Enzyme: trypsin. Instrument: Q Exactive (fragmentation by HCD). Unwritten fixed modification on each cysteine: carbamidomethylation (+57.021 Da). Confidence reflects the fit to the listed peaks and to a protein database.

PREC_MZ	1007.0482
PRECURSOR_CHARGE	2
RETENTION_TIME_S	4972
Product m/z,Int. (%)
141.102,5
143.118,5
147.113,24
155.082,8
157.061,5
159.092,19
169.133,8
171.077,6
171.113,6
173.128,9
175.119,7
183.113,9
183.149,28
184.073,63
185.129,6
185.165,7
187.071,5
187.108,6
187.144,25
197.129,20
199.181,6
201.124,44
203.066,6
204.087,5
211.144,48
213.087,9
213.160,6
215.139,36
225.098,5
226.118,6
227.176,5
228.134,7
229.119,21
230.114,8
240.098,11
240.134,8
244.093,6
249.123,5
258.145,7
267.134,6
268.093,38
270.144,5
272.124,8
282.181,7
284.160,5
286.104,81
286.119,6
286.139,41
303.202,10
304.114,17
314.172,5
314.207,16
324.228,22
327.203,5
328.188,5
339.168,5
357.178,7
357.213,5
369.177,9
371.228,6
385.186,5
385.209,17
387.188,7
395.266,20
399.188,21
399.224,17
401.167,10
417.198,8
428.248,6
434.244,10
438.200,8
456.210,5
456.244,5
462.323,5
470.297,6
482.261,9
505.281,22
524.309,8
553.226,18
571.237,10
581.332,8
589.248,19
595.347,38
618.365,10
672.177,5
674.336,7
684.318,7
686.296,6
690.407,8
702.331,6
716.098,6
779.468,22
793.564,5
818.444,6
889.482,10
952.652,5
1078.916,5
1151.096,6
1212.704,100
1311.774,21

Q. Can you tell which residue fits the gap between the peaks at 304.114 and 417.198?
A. The peaks are 113.084 apart, matching leucine or isoleucine (L/I) with residue mass 113.084.

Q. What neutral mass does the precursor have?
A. 2012.082 Da, found by subtracting 1.00728 from the m/z and multiplying the difference by 2.

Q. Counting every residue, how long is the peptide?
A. 20 amino acid residues.

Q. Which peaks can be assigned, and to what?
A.
* 147.113 = y1 +K
* 303.202 = y3 +GV
* 434.244 = y4 +M
* 505.281 = y5 +A
* 618.365 = y6 +L
* 818.444 = y8 +EA
* 889.482 = y9 +A
* 1212.704 = y12 +PLI
* 1311.774 = y13 +V
* 203.066 = b2 +DS
* 304.114 = b3 +T
* 417.198 = b4 +L
* 589.248 = b6 +GD
* 702.331 = b7 +L
* 286.104 = b3-H2O
* 399.188 = b4-H2O
* 456.210 = b5-H2O
* 571.237 = b6-H2O
* 684.318 = b7-H2O
* 674.336 = a7
* 272.124 = internal-AEA
* 286.139 = internal-LGD
* 314.172 = internal-IAE
* 324.228 = internal-PLI
* 328.188 = internal-DLV
* 385.209 = internal-GDLV
* 387.188 = internal-TLGD
* 395.266 = internal-PLIA
* 399.224 = internal-LGDL
* 524.309 = internal-PLIAE
* 595.347 = internal-PLIAEA

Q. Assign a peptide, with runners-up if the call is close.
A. DSTLGDLVPLIAEALAMGVK, 99%

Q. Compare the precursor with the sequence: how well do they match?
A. The theoretical value, m/z 1007.0505, yields a relative error of -2.3 ppm.

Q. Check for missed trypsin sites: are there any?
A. No site was missed.